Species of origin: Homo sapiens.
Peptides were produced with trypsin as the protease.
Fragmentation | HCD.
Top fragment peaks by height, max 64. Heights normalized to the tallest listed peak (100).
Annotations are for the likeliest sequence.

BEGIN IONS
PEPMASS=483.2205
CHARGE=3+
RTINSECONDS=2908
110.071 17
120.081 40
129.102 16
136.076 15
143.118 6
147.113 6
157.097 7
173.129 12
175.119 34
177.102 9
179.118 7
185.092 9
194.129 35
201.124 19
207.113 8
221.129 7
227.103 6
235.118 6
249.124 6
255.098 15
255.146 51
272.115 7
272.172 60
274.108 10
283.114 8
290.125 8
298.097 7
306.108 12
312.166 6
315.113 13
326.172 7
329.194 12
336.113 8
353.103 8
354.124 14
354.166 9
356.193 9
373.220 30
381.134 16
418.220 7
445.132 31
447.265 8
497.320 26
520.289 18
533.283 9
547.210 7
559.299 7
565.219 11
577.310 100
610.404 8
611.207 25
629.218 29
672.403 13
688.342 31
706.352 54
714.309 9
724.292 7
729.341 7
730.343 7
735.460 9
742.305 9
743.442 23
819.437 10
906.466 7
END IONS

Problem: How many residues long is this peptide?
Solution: It has 12 residues.

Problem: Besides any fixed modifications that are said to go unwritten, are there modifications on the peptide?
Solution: Yes: oxidation on M1 and carbamidomethylation on C2.

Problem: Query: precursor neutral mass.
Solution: Taking the proton mass 1.00728 off the m/z and then multiplying by 3 gives 1446.640 Da.

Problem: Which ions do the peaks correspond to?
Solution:
175.119: y1
272.172: y2
373.220: y3
520.289: y4
577.310: y5
706.352: y6
819.437: y7
906.466: y8
445.132: b3
629.218: b5
315.113: b5++
742.305: b6
255.146: y2-NH3
356.193: y3-NH3
559.299: y5-H2O
688.342: y6-H2O
381.134: b3-CH4SO
565.219: b5-CH4SO
611.207: b5-H2O
306.108: b5-H2O++
724.292: b6-H2O
714.309: a6
157.097: int PS-CO
173.129: int SI-CO
185.092: int PS
201.124: int SI
221.129: int FT-CO
235.118: int HP
249.124: int FT
298.097: int C[Carbamidomethyl]H
110.071: imm H
120.081: imm F

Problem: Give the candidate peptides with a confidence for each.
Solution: M[Oxidation]C[Carbamidomethyl]HPSIEGFTPR [0.99]

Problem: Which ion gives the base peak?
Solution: The ion y5 accounts for m/z 577.310: the last 5 residues (GFTPR), charge 1+.

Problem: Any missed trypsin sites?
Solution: Missed cleavages: none.

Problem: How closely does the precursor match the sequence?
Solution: The calculated m/z comes out at 483.2201, for an error of +0.9 ppm.

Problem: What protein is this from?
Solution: Carbamoyl-phosphate synthase [ammonia], mitochondrial (CPS1, P31327), residues 815 to 826.